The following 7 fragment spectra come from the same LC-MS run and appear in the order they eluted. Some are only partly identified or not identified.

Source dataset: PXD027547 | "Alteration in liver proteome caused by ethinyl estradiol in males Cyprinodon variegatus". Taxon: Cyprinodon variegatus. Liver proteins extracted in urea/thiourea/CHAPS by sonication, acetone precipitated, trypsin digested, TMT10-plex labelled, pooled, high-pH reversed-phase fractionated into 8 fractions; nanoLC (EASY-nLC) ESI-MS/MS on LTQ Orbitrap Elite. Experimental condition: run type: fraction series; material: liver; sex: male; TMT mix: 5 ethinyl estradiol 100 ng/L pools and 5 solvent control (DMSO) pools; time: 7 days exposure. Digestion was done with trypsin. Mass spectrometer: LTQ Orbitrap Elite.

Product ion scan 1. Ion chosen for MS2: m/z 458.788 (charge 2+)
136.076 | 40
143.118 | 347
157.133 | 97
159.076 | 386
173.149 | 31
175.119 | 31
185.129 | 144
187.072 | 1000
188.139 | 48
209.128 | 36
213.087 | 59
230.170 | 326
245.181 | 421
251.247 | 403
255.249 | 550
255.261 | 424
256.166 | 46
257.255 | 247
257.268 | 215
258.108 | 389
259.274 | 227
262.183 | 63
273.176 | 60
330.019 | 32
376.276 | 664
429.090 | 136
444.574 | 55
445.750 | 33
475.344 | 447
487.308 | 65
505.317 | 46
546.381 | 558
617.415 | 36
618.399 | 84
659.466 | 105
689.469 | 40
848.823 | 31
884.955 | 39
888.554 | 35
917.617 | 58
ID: DAALAVK(tmt)
Confidence in the match: fairly confident, 95%
Ion assignments: 157.13 int. AL-CO, 159.08 a2, 185.13 int. AL, 187.07 b2, 230.17 whole tag, 256.17 int. AAL, 258.11 b3, 376.28 y1, 475.34 y2, 546.38 y3, 659.47 y4

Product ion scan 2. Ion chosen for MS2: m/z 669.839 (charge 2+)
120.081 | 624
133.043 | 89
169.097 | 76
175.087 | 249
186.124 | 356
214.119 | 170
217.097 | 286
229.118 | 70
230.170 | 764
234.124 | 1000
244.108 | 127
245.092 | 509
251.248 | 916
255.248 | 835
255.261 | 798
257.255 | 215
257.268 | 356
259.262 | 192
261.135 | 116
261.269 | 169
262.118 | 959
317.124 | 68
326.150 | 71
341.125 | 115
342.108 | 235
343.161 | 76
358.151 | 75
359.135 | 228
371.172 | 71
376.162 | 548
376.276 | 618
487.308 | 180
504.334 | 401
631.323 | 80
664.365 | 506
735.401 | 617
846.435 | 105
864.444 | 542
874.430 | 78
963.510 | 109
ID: NFNVEAC(cam)QK(tmt)
Confidence in the match: confident, 99%
Ion assignments: 120.08 F immonium, 133.04 C(cam) immonium, 186.12 int. NV-CO, 214.12 int. NV, 229.12 int. VE, 230.17 whole tag, 234.12 a2, 244.11 b2-H2O, 245.09 b2-NH3, 262.12 b2, 343.16 int. NVE, 358.15 b3-H2O, 359.14 b3-NH3, 376.16 b3, 376.28 y1, 487.31 y2-NH3, 504.33 y2, 664.37 y3, 735.40 y4, 846.44 y5-H2O, 864.44 y5, 963.51 y6

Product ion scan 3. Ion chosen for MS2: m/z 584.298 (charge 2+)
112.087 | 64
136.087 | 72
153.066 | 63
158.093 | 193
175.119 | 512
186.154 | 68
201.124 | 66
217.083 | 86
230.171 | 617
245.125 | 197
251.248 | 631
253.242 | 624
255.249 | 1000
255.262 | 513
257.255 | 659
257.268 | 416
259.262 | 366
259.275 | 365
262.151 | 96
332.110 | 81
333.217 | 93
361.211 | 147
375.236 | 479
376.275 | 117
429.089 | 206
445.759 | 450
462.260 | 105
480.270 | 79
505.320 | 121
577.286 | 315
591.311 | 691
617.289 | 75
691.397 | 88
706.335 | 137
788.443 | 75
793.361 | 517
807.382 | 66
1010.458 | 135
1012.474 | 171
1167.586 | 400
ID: (tmt)-MTN(deam)TDLSR
Confidence in the match: confident, 99%
Ion assignments: 112.09 R-NH3 immonium, 158.09 y1-NH3, 175.12 y1, 230.17 whole tag, 245.13 y2-NH3, 262.15 y2, 332.11 int. N(deam)TD, 333.22 a1, 361.21 b1, 375.24 y3, 462.26 b2, 577.29 b3, 591.31 y5, 706.34 y6, 793.36 b5, 807.38 y7, 1167.59 precursor

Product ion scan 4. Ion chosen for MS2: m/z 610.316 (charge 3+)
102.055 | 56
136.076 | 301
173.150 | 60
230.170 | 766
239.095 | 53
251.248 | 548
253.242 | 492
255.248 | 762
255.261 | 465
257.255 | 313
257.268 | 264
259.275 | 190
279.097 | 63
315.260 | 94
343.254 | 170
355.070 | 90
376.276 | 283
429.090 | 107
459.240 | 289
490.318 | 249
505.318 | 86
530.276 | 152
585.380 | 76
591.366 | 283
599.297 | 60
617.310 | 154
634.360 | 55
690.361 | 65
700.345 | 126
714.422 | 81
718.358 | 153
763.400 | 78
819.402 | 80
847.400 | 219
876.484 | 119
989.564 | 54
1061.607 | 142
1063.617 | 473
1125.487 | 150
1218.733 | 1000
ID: (tmt)-N(deam)NASTEYDLTNK(tmt)
Confidence in the match: tentative, 60%
Alternative assignments: (tmt)-NN(deam)ASTEYDLTNK(tmt) (tentative, 40%)
Ion assignments (top candidate): 102.06 E immonium, 136.08 Y immonium, 230.17 whole tag, 376.28 y1, 459.24 b2, 490.32 y2, 530.28 b3, 591.37 y3, 599.30 b4-H2O, 617.31 b4, 690.36 a5, 700.35 b5-H2O, 718.36 b5, 819.40 a6, 847.40 b6, 1125.49 b8

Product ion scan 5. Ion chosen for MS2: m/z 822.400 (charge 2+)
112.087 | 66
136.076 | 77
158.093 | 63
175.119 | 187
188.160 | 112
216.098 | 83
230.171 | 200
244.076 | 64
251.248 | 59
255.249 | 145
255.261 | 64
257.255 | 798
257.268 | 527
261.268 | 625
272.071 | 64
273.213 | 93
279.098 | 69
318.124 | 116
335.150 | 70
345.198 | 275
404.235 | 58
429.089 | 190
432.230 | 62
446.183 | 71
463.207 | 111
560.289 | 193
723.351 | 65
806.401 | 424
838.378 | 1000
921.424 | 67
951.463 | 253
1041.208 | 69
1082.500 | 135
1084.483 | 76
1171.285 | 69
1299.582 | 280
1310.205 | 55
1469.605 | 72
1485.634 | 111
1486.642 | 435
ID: (tmt)-DSQYDLMVQC(cam)R
Confidence in the match: fairly confident, 90%
Ion assignments: 112.09 R-NH3 immonium, 136.08 Y immonium, 158.09 y1-NH3, 175.12 y1, 216.10 int. SQ, 230.17 whole tag, 279.10 int. YD, 318.12 y2-NH3, 335.15 y2, 345.20 b1, 404.24 a2, 432.23 b2, 446.18 y3-NH3, 463.21 y3, 560.29 b3, 723.35 b4, 806.40 y6, 838.38 b5, 921.42 y7, 951.46 b6, 1082.50 b7, 1084.48 y8, 1299.58 y10

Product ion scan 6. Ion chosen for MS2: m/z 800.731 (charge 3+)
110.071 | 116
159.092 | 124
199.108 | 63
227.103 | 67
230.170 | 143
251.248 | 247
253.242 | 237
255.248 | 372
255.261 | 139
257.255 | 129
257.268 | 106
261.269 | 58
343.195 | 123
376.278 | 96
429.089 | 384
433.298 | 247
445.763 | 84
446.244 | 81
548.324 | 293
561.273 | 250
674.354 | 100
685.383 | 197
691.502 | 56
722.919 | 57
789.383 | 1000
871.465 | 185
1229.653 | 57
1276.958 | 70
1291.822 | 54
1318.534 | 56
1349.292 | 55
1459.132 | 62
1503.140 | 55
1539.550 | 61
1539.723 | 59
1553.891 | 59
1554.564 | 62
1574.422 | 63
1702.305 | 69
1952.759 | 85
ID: (tmt)-TDDIDPEGNETIWHN(deam)GK(tmt)
Confidence in the match: confident, 99%
Ion assignments: 110.07 H immonium, 159.09 W immonium, 199.11 int. PE-CO, 227.10 int. PE, 230.17 whole tag, 343.20 y4^2+, 376.28 y1, 433.30 y2, 446.24 b2, 548.32 y3, 561.27 b3, 674.35 b4, 685.38 y4, 789.38 b5, 871.47 y5

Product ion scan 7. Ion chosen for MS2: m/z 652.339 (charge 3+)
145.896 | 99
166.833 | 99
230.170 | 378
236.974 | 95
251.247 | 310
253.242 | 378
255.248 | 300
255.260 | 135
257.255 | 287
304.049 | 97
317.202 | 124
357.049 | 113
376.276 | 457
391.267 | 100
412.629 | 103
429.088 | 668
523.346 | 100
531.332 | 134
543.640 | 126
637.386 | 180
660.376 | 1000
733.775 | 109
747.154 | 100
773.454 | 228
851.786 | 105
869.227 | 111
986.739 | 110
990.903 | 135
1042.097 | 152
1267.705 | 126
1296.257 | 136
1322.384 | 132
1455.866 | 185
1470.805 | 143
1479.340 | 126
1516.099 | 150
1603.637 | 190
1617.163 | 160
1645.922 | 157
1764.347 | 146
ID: (tmt)-SITEIEEN(deam)GDNFK(tmt)
Confidence in the match: fairly confident, 90%
Ion assignments: 230.17 whole tag, 317.20 b1, 376.28 y1, 523.35 y2, 531.33 b3, 637.39 y3, 660.38 b4, 773.45 b5